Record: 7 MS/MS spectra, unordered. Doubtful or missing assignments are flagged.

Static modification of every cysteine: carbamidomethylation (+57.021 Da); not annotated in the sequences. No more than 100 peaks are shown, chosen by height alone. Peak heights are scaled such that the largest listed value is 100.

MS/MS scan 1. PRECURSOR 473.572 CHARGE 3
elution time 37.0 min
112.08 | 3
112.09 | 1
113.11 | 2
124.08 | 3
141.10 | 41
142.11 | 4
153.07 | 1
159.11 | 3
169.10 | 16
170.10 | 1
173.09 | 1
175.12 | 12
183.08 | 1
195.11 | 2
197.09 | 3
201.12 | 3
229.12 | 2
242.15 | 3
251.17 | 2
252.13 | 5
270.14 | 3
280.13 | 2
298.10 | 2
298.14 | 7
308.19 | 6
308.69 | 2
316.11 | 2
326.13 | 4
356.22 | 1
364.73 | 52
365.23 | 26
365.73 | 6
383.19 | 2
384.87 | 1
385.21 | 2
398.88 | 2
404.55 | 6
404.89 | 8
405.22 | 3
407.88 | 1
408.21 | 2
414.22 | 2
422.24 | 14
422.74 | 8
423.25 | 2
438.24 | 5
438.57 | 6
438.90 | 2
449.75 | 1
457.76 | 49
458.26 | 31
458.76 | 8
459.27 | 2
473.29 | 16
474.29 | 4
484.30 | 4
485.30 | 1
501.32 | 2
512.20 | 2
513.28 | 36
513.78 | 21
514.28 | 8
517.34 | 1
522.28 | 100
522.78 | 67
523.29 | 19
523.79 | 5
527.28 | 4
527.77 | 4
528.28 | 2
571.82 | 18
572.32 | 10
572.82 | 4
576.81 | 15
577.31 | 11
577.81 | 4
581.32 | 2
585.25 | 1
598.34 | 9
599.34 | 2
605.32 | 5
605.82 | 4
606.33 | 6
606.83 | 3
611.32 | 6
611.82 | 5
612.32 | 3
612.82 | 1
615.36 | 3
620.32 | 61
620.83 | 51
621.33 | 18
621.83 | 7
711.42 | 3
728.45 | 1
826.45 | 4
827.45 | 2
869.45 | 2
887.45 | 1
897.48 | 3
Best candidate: [Acetyl]-M[Oxidation]SVEADINGLRR, 0.99
Fragment ions:
175.12 → y1
501.32 → y4
251.17 → y4++
615.36 → y5
308.19 → y5++
728.45 → y6
364.73 → y6++
422.24 → y7++
457.76 → y8++
522.28 → y9++
571.82 → y10++
484.30 → y4-NH3
598.34 → y5-NH3
711.42 → y6-NH3
356.22 → y6-NH3++
826.45 → y7-NH3
897.48 → y8-NH3
513.28 → y9-H2O++
606.33 → y11-H2O++
201.12 → int VE-CO
229.12 → int VE
298.10 → int EAD-H2O
316.11 → int EAD
112.09 → R-NH3 immonium
308.69 → y5++ isotope
365.23 → y6++ isotope
365.73 → y6++ 2nd isotope
422.74 → y7++ isotope
423.25 → y7++ 2nd isotope
458.26 → y8++ isotope
458.76 → y8++ 2nd isotope
459.27 → y8++ 3rd isotope
513.78 → y9-H2O++ isotope
514.28 → y9-H2O++ 2nd isotope
522.78 → y9++ isotope
523.29 → y9++ 2nd isotope
523.79 → y9++ 3rd isotope
572.32 → y10++ isotope
572.82 → y10++ 2nd isotope
599.34 → y5-NH3 isotope
606.83 → y11-H2O++ isotope
827.45 → y7-NH3 isotope

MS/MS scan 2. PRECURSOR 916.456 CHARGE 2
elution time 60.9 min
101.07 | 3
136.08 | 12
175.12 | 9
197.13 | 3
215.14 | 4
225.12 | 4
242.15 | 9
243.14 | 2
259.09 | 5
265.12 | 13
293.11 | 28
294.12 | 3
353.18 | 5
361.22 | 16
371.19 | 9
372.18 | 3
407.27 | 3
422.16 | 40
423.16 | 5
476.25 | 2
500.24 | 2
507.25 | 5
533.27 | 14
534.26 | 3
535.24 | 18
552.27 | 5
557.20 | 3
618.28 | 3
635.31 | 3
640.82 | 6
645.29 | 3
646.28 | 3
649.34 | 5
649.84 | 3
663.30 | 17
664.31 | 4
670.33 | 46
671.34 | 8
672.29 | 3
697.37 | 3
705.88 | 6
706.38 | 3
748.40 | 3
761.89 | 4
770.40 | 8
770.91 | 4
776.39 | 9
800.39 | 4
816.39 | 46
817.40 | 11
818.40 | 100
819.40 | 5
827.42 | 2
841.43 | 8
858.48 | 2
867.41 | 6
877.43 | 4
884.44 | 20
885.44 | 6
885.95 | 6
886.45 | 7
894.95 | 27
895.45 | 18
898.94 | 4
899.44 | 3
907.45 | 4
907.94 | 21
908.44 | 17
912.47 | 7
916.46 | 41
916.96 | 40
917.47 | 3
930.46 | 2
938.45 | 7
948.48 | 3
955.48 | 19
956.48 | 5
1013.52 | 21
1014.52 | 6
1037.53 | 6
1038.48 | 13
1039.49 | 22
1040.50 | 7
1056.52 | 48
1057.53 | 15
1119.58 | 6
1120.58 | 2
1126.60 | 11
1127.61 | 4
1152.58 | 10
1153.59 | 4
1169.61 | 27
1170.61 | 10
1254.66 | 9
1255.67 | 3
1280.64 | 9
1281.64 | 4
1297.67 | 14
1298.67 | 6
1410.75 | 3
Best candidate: YEELQITAGR[Deamidated]HGDSVR, 0.99
Fragment ions:
175.12 → y1
361.22 → y3
476.25 → y4
533.27 → y5
670.33 → y6
827.42 → y7
884.44 → y8
955.48 → y9
1056.52 → y10
1169.61 → y11
1297.67 → y12
649.34 → y12++
1410.75 → y13
705.88 → y13++
770.40 → y14++
293.11 → b2
422.16 → b3
535.24 → b4
663.30 → b5
776.39 → b6
877.43 → b7
948.48 → b8
867.41 → y8-NH3
938.45 → y9-NH3
1039.49 → y10-NH3
1152.58 → y11-NH3
1280.64 → y12-NH3
640.82 → y12-NH3++
697.37 → y13-NH3++
761.89 → y14-NH3++
645.29 → b5-H2O
646.28 → b5-NH3
930.46 → b8-H2O
265.12 → a2
507.25 → a4
635.31 → a5
748.40 → a6
907.45 → precursor-H2O++
907.94 → precursor-NH3++
916.46 → precursor++
197.13 → int IT-H2O
215.14 → int IT
225.12 → int EL-H2O
242.15 → int LQ
243.14 → int EL
259.09 → int EE
353.18 → int ELQ-H2O
371.19 → int ELQ
372.18 → int EEL
500.24 → int EELQ
101.07 → Q immonium
136.08 → Y immonium
294.12 → b2 isotope
423.16 → b3 isotope
649.84 → y12++ isotope
664.31 → b5 isotope
671.34 → y6 isotope
706.38 → y13++ isotope
770.91 → y14++ isotope
885.44 → y8 isotope
886.45 → y8 2nd isotope
908.44 → precursor-NH3++ isotope
916.96 → precursor++ isotope
956.48 → y9 isotope
1040.50 → y10-NH3 isotope
1057.53 → y10 isotope
1153.59 → y11-NH3 isotope
1170.61 → y11 isotope
1281.64 → y12-NH3 isotope
1298.67 → y12 isotope

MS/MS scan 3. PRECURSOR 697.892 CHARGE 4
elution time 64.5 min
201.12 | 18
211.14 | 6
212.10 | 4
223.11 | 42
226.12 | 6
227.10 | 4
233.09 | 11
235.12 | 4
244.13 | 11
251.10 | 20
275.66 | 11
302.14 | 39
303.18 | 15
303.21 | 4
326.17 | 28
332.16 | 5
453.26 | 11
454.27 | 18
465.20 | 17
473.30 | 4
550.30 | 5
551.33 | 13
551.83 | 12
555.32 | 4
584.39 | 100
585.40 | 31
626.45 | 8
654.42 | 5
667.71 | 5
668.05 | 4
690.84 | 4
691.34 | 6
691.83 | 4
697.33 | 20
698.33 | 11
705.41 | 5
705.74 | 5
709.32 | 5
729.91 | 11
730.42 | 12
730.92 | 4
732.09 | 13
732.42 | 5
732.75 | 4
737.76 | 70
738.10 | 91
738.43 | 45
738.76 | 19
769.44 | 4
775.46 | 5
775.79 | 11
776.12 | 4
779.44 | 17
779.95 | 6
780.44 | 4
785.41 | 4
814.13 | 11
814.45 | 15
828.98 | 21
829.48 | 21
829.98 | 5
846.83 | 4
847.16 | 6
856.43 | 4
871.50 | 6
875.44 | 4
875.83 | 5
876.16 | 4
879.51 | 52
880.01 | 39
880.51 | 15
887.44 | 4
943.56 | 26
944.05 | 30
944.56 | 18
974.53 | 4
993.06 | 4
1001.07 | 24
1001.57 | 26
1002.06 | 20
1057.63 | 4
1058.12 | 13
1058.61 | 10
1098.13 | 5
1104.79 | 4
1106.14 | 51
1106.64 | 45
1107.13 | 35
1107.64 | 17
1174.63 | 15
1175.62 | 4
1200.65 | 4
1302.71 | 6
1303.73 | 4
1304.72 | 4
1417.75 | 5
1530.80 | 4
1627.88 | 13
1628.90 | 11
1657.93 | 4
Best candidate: YSVDIPLDKTVVNKDVFRDPALKR, 0.99
Fragment ions:
303.21 → y2
584.39 → y5
551.33 → y9++
729.91 → y12++
779.44 → y13++
828.98 → y14++
879.51 → y15++
943.56 → y16++
1001.07 → y17++
667.71 → y17+++
1057.63 → y18++
705.41 → y18+++
1106.14 → y19++
737.76 → y19+++
775.46 → y20+++
846.83 → y22+++
875.83 → y23+++
251.10 → b2
465.20 → b4
233.09 → b2-H2O
332.16 → b3-H2O
223.11 → a2
201.12 → int TV
211.14 → int IP
244.13 → int DK
302.14 → int SVD
326.17 → int DIP
454.27 → int PLDK
555.32 → int PLDKT
551.83 → y9++ isotope
585.40 → y5 isotope
668.05 → y17+++ isotope
705.74 → y18+++ isotope
730.42 → y12++ isotope
730.92 → y12++ 2nd isotope
738.10 → y19+++ isotope
738.43 → y19+++ 2nd isotope
738.76 → y19+++ 3rd isotope
775.79 → y20+++ isotope
776.12 → y20+++ 2nd isotope
779.95 → y13++ isotope
829.48 → y14++ isotope
829.98 → y14++ 2nd isotope
847.16 → y22+++ isotope
876.16 → y23+++ isotope
880.01 → y15++ isotope
880.51 → y15++ 2nd isotope
944.05 → y16++ isotope
944.56 → y16++ 2nd isotope
1001.57 → y17++ isotope
1002.06 → y17++ 2nd isotope
1106.64 → y19++ isotope
1107.13 → y19++ 2nd isotope

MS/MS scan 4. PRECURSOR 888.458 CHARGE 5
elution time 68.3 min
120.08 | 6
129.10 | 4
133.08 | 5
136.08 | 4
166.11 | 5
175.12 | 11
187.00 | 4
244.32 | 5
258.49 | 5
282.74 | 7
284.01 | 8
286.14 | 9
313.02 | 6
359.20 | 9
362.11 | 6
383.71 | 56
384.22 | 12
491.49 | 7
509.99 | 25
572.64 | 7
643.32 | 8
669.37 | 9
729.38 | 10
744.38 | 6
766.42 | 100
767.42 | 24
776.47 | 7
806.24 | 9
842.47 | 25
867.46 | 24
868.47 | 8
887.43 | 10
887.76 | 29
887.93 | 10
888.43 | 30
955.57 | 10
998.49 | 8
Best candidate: THLYTLILNPDNSFEILVDQSVVNSGNLLNDMTPPVNPSR with an M+1 precursor, 0.55
Fragment ions:
175.12 → y1
359.20 → y3
669.37 → y6
766.42 → y7
383.71 → y7++
867.46 → y8
998.49 → y9
729.38 → b6
842.47 → b7
955.57 → b8
120.08 → F immonium
136.08 → Y immonium
384.22 → y7++ isotope
767.42 → y7 isotope
868.47 → y8 isotope

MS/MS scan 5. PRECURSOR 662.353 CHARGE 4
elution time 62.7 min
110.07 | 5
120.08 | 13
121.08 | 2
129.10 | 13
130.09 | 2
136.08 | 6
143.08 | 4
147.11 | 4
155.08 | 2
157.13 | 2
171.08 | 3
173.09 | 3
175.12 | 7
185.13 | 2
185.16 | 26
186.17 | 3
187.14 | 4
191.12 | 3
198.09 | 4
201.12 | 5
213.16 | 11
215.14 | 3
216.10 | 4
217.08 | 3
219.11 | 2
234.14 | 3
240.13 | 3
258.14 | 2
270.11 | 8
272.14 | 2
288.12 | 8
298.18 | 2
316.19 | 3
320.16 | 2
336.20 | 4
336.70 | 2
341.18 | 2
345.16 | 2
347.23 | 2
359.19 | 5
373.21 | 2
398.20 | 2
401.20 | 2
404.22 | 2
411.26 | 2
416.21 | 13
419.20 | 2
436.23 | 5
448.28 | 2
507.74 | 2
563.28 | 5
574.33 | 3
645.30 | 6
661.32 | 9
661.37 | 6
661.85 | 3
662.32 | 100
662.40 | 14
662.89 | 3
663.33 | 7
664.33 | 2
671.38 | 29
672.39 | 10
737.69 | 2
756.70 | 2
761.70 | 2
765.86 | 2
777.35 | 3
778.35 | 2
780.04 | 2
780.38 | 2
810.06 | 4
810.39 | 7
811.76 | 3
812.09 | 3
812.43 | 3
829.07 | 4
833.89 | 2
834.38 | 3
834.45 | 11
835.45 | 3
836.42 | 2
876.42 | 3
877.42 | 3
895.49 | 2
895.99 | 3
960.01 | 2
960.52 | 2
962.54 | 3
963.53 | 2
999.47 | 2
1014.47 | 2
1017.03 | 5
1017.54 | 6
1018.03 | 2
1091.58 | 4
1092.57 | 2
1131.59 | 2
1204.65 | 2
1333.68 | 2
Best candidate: VIATDIN[Deamidated]ESKLQELEKYPGIQTR, 0.55 or VIATDINESKLQELEKYPGIQTR with an M+1 precursor, 0.35 or VIATDINESKLQ[Deamidated]ELEKYPGIQTR, 0.05
Fragment ions for the first candidate:
175.12 → y1
404.22 → y3
574.33 → y5
671.38 → y6
336.20 → y6++
834.45 → y7
962.54 → y8
1091.58 → y9
895.49 → y15++
960.01 → y16++
1131.59 → y19++
213.16 → b2
185.16 → a2
270.11 → int ATD-H2O
288.12 → int ATD
401.20 → int IATD
136.08 → Y immonium
186.17 → a2 isotope
336.70 → y6++ isotope
672.39 → y6 isotope
835.45 → y7 isotope
895.99 → y15++ isotope
960.52 → y16++ isotope

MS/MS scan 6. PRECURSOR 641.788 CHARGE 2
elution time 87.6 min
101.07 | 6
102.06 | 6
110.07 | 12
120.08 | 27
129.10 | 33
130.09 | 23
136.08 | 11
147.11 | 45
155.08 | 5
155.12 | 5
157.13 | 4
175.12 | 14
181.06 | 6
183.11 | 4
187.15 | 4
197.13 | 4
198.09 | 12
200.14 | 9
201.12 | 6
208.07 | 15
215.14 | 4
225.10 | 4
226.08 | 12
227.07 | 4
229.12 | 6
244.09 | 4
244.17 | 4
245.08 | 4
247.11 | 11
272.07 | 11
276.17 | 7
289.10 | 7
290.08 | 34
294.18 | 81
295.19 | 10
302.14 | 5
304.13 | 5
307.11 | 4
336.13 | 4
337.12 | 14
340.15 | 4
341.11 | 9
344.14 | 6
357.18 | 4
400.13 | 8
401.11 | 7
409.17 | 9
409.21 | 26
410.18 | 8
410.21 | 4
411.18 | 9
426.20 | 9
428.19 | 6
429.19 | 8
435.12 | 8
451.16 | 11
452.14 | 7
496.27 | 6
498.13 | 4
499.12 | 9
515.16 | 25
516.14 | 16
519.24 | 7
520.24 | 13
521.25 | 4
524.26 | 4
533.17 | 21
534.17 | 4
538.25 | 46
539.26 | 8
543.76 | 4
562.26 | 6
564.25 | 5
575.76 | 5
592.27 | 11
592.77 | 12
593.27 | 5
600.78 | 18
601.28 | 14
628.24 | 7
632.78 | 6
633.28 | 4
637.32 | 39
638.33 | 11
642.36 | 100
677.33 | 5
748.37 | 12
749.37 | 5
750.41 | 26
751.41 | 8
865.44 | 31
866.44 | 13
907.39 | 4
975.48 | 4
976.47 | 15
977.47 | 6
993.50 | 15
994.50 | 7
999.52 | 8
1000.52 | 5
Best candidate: [Carbamyl]-N[Deamidated]MQDLVEDFK, 0.99
Fragment ions:
147.11 → y1
294.18 → y2
409.21 → y3
538.25 → y4
637.32 → y5
750.41 → y6
865.44 → y7
993.50 → y8
290.08 → b2
533.17 → b4
129.10 → y1-H2O
130.09 → y1-NH3
276.17 → y2-H2O
520.24 → y4-H2O
975.48 → y8-H2O
976.47 → y8-NH3
272.07 → b2-H2O
400.13 → b3-H2O
401.11 → b3-NH3
515.16 → b4-H2O
516.14 → b4-NH3
628.24 → b5-H2O
632.78 → precursor-H2O++
201.12 → int DL-CO
227.07 → int ED-H2O
229.12 → int DL
244.09 → int QD
245.08 → int ED
344.14 → int VED
357.18 → int QDL
101.07 → Q immonium
102.06 → E immonium
120.08 → F immonium
295.19 → y2 isotope
410.21 → y3 isotope
521.25 → y4-H2O isotope
534.17 → b4 isotope
539.26 → y4 isotope
633.28 → precursor-H2O++ isotope
638.33 → y5 isotope
751.41 → y6 isotope
866.44 → y7 isotope
977.47 → y8-NH3 isotope
994.50 → y8 isotope

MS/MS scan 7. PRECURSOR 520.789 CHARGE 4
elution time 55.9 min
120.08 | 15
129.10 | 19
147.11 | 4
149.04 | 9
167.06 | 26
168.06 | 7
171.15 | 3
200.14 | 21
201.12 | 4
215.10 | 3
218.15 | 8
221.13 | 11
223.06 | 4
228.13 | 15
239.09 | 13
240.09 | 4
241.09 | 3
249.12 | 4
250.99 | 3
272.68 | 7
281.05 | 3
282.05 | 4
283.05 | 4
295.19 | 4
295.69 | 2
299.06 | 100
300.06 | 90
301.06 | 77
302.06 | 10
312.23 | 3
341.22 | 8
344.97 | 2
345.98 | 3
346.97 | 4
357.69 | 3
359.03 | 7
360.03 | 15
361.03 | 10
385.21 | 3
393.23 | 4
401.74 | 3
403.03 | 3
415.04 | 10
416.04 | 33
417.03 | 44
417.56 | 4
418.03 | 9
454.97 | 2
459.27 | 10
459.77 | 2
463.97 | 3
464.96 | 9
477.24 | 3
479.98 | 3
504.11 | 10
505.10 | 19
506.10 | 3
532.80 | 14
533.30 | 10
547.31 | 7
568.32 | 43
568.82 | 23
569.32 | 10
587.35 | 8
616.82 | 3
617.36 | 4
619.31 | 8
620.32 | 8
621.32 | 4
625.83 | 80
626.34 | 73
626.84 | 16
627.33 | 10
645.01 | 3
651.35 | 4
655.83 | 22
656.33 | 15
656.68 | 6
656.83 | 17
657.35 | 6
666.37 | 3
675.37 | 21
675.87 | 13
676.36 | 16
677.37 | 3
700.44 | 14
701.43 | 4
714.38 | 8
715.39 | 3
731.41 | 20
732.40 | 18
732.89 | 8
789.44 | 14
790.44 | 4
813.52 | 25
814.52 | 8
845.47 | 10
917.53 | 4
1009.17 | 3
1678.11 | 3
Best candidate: LKDLFNVDAFKLESLEAK, 0.99
Fragment ions:
147.11 → y1
218.15 → y2
547.31 → y5
676.36 → y6
789.44 → y7
917.53 → y8
459.27 → y8++
532.80 → y9++
568.32 → y10++
625.83 → y11++
417.56 → y11+++
675.37 → y12++
732.40 → y13++
617.36 → b5
731.41 → b6
129.10 → y1-H2O
200.14 → y2-H2O
201.12 → y2-NH3
616.82 → y11-H2O++
666.37 → y12-H2O++
714.38 → b6-NH3
357.69 → b6-NH3++
120.08 → F immonium
459.77 → y8++ isotope
533.30 → y9++ isotope
568.82 → y10++ isotope
569.32 → y10++ 2nd isotope
626.34 → y11++ isotope
626.84 → y11++ 2nd isotope
627.33 → y11++ 3rd isotope
675.87 → y12++ isotope
715.39 → b6-NH3 isotope
790.44 → y7 isotope

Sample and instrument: This sample is of Homo sapiens origin. The proteins were cleaved with trypsin. Fragmentation: HCD.